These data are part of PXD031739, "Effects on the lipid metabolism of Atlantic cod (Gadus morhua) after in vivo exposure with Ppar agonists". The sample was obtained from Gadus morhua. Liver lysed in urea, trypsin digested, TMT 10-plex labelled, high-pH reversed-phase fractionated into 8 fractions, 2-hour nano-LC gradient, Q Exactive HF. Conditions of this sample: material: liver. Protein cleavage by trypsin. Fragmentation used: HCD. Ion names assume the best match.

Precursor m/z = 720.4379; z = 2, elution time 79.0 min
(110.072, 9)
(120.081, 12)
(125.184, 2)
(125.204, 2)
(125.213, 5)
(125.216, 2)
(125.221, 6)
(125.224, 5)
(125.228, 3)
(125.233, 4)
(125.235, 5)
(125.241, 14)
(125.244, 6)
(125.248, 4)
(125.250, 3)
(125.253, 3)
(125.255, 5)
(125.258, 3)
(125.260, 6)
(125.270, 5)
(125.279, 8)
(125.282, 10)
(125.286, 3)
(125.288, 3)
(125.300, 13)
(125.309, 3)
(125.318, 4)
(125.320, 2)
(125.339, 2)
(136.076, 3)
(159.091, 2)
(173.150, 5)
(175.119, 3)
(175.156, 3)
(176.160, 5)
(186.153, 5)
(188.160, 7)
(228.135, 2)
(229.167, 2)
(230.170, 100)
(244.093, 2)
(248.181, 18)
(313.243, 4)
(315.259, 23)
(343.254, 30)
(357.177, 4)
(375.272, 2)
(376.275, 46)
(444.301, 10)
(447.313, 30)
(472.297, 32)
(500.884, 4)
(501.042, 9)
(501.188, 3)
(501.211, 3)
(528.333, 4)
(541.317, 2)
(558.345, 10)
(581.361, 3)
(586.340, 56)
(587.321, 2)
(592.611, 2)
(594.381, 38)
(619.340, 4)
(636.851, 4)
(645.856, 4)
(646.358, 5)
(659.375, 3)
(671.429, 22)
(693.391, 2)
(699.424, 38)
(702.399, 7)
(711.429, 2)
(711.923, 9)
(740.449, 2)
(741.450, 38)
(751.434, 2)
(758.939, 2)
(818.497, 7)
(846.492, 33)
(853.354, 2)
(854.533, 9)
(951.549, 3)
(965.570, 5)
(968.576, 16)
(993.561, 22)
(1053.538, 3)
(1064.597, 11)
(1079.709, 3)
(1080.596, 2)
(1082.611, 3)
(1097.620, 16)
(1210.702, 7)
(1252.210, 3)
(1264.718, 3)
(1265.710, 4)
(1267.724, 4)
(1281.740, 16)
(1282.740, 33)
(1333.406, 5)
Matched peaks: 376.275 y1 | 447.313 y2 | 594.381 y3 | 741.450 y4 | 854.533 y5 | 968.576 y6 | 1097.620 y7 | 343.254 b1 | 472.297 b2 | 586.340 b3 | 699.424 b4 | 846.492 b5 | 993.561 b6 | 1064.597 b7 | 951.549 y6-NH3 | 1080.596 y7-NH3 | 315.259 a1 | 444.301 a2 | 558.345 a3 | 671.429 a4 | 818.497 a5 | 965.570 a6 | 711.429 precursor-H2O^2 | 711.923 precursor-NH3^2 | 228.135 internal NI | 244.093 internal EN | 357.177 internal ENI | 120.081 imm. F | 230.170 tag ion
Possible sequences:
* (tmt)-LENIFFAK(tmt) (confidence 99%)
Modifications: a TMT 6/10/11-plex tag on the N-terminus and a TMT 6/10/11-plex tag on K8 | Molecular formula: C64[13C]8H112N12[15N]2O16 | Intensity explained: 64% | Backbone bonds with an ion: 7 of 7 | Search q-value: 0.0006 | From protein: Ubiquitin carboxyl-terminal hydrolase (UCHL5, A0A8C5BGC8) | Species: Gadus morhua | Measured neutral mass: 1438.861 Da | Stretches of unproven order: none